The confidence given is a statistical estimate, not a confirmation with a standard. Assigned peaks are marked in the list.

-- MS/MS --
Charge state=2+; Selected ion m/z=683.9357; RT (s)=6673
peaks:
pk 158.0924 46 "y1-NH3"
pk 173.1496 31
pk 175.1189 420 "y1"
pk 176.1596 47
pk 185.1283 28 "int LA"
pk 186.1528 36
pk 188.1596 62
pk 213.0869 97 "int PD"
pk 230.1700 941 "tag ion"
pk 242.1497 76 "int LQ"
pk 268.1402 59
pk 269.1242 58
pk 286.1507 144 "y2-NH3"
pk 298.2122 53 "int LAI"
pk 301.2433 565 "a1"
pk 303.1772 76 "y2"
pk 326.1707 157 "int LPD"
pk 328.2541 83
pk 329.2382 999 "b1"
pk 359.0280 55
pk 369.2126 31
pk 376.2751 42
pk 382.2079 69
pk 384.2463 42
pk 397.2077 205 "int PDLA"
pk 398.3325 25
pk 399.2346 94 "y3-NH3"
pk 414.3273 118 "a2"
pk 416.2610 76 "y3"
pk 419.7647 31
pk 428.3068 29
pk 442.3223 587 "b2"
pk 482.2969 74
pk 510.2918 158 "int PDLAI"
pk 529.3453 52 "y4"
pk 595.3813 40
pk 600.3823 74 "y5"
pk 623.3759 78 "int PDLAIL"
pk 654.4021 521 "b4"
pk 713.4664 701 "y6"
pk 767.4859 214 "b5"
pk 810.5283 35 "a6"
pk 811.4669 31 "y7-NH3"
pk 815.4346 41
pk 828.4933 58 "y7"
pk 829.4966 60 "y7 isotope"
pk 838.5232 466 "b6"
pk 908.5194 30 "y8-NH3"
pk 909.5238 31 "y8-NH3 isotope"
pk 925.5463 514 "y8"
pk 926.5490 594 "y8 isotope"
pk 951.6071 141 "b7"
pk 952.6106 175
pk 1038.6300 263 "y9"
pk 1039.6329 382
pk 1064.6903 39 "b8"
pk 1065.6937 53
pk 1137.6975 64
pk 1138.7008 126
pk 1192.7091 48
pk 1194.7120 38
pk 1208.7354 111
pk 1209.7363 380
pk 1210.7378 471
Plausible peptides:
* [+229.1629]-VLPDLAILQR (prob. 0.99)
Modifications: a TMT 6/10/11-plex tag on the N-terminus
Formula: C60[13C]4H112N15[15N]O16
Precursor error: +1.6 ppm
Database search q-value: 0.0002
Precursor neutral mass: 1365.857 Da

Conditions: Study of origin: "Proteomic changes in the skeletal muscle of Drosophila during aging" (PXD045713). In terms of species, the sample is from Drosophila melanogaster. Sample details: run type: fraction series; strain: w1118; material: thorax (skeletal muscle), male; mixed conditions: age 1 week and 8 weeks; fraction: 8. Peptides were generated by digestion with trypsin. Fragmentation was carried out by HCD, with Orbitrap Fusion as the instrument.